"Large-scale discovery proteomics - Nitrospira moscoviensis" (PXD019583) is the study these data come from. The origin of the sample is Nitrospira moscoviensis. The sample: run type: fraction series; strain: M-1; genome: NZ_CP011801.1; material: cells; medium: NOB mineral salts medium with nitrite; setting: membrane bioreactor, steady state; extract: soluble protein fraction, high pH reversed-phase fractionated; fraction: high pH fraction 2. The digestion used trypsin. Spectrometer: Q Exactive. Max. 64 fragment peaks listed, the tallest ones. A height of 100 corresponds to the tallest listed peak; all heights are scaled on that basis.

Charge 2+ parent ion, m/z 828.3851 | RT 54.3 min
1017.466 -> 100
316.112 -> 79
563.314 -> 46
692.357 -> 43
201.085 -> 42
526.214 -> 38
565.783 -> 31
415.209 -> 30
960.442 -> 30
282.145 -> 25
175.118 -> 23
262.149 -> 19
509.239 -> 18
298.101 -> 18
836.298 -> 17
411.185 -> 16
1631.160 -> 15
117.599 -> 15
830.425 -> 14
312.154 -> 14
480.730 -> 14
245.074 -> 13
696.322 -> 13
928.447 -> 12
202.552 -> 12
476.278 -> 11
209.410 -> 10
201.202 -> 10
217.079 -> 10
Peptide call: [Gln->pyro-Glu]-QVAEDIGMHESTISR (99%)
Mods: cyclisation to pyroglutamate on the N-terminus | Molecular formula: C68H110N20O26S | Mass error: -3.9 ppm | Explained intensity: 84% | Cleavages seen: 11 of 14 | From protein: RNA polymerase, sigma-54 (Sigma N) factor (rpoN, A0A0K2G9L8) | Protein positions: 392-406 | Species: Nitrospira moscoviensis | Measured neutral mass: 1654.756 Da | Order not shown by the fragments: Q1-A3, T12-I13
Marked peaks: 1017.47 -> y9, 316.11 -> int. AED, 563.31 -> y5, 692.36 -> y6, 201.09 -> int. AE, 526.21 -> b5, 565.78 -> y10(2+), 415.21 -> y7(2+), 960.44 -> y8, 282.15 -> b3, 175.12 -> y1, 262.15 -> y2, 509.24 -> y9(2+), 298.10 -> int. AED-H2O, 411.19 -> b4, 480.73 -> y8(2+), 245.07 -> int. ED, 696.32 -> b7, 476.28 -> y4, 217.08 -> int. ES